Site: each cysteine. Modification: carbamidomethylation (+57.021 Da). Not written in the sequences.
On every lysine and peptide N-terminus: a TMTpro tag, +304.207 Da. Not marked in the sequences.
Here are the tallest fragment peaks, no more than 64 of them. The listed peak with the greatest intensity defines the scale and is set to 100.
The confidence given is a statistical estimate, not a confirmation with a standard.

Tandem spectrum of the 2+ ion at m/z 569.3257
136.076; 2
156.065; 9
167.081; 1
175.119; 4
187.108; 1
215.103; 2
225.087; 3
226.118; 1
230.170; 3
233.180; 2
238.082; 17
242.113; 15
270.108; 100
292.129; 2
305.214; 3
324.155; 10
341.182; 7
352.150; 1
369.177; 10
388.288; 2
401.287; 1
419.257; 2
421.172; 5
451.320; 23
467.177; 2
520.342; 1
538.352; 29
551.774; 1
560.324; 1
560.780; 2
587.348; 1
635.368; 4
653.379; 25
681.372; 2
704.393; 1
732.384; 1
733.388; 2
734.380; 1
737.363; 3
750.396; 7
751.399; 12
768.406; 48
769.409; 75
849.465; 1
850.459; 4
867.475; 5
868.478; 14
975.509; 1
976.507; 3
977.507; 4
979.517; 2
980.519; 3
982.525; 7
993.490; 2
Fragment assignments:
- 175.12: y1
- 401.29: y3
- 704.39: y6
- 737.36: b4
- 560.32: parent-H2O++
- 305.21: tag ion
Sequence: ESSELLR - 0.90
PTMs: only the fixed ones | Chemical formula: C42[13C]7H85N11[15N]2O17 | Monoisotopic mass: 1136.6362 Da | Precursor mass error: +0.6 ppm | Matched intensity: 3% | Bond coverage: 3 of 6 | From protein: Rap guanine nucleotide exchange factor 4 (Rapgef4, Q9EQZ6) | Location: 131-137 | Organism: Mus musculus | Observed mass: 1136.637 Da | Residues the ladder does not order: S2-E4

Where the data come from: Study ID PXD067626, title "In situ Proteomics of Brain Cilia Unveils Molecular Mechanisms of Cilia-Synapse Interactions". Material from Mus musculus was analysed. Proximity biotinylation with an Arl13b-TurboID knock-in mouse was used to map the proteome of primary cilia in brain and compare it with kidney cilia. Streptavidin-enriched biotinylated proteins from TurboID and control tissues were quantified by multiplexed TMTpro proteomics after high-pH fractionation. Sample conditions: extract: streptavidin-enriched biotinylated proteins; fraction: fraction 1. Enzymatic digestion was performed using trypsin. How were the ions fragmented? By HCD.